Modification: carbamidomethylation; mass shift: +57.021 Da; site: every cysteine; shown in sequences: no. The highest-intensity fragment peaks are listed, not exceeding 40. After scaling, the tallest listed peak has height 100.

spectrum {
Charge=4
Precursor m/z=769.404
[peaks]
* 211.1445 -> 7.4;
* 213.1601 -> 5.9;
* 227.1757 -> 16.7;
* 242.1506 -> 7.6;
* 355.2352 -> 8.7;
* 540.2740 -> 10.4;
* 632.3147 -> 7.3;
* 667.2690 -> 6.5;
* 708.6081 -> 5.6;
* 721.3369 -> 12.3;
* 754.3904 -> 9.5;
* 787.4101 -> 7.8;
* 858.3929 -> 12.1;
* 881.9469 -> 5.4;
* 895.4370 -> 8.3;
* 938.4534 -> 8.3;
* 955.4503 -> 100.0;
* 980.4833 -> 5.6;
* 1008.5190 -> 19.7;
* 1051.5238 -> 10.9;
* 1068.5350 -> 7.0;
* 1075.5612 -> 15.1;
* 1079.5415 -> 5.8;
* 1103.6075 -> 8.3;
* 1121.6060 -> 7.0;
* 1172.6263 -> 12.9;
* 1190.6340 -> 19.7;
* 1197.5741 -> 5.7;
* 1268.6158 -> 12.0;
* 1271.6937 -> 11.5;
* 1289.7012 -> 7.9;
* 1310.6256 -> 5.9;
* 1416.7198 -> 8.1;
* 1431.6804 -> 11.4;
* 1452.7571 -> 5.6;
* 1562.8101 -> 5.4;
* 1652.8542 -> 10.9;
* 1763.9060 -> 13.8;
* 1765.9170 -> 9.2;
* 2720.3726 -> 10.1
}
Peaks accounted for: 721.3369 = y7; 858.3929 = y8; 955.4503 = y9; 1068.5350 = y10; 1197.5741 = y11; 1268.6158 = y12; 1431.6804 = y13; 2720.3726 = y25; 227.1757 = b2; 355.2352 = b3; 211.1445 = int(PI); 242.1506 = int(LQ); 667.2690 = int(PHSTED)
Assignment: LLQPIIDRPGPWASVYAEIPHSTEDAAK
Confidence in the match: strong, 90%
Also possible: n/a
Mods: none; Matched intensity: 46%; Cleavages seen: 9 of 27; Specificity: one end was not made by the enzyme

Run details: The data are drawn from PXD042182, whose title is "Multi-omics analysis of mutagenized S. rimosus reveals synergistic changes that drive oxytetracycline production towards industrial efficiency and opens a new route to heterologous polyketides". The sample is from Streptomyces rimosus subsp. rimosus. The sample: material: cells. Digestion of the proteins employed trypsin. Spectrometer: Q Exactive HF. Peaks come from MaxQuant's processed lists, in which most multiply charged fragments are given as 1+.